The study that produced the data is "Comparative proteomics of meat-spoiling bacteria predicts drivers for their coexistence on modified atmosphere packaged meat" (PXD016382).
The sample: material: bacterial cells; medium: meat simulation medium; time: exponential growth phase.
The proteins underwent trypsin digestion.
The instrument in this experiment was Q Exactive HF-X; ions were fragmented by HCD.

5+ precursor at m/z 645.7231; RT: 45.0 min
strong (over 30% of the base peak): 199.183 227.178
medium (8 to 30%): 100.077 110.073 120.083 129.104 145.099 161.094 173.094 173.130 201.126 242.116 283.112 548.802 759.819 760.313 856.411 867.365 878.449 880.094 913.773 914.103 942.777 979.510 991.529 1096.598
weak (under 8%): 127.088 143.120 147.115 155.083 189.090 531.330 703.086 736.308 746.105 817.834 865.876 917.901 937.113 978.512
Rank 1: LIATSTAFQQDHNGYTHQDPGMLTHLAEK, low
Precursor neutral mass: 3223.579 Da
Ion assignments: 147.115 -> y1 +K; 1096.598 -> y10; 548.802 -> y10^2; 856.411 -> y22^3; 880.094 -> y23^3 +A; 913.773 -> y24^3 +T; 942.777 -> y25^3 +S; 227.178 -> b2 +LI; 129.104 -> y1-H2O; 199.183 -> a2; 127.088 -> internal PG-CO; 145.099 -> internal AT-CO; 155.083 -> internal PG; 161.094 -> internal TS-CO; 173.094 -> internal AT; 189.090 -> internal TS; 110.073 -> imm. H; 120.083 -> imm. F; 914.103 -> y24^3 13C